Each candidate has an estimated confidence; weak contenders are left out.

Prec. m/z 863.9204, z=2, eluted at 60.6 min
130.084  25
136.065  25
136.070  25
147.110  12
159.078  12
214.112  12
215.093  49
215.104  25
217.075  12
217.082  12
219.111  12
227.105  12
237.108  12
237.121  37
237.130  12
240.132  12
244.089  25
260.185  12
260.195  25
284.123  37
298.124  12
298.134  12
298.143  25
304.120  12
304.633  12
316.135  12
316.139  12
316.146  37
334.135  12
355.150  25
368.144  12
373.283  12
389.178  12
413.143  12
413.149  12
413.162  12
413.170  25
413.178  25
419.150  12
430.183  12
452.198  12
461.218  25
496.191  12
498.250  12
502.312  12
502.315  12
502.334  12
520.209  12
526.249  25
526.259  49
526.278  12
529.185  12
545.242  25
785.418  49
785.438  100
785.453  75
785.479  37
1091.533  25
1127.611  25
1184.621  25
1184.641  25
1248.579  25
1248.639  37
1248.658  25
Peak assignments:
ion	m/z
y1-NH3	130.08
y1	147.11
b2	215.10
y2	260.20
PDA internal	284.12
b3-H2O	298.14
b3	316.15
y3	373.28
PDAE internal	413.16
y4	502.32
PDAEI internal	526.25
y7	785.44
y12	1248.64
Suggested sequence: VDTYGTGTM[Oxidation]PDAEILK
P(correct): 0.99
Modified residues: oxidation on M9; Monoisotopic mass: 1725.8131 Da; Bonds covered: 8 of 15; Stretches of unproven order: V1-D2, G5-M9, P10-A12

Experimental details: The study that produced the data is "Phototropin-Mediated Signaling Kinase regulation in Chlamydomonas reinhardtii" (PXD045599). The sample was obtained from Chlamydomonas reinhardtii. Protein cleavage by trypsin. Measured on TripleTOF 5600.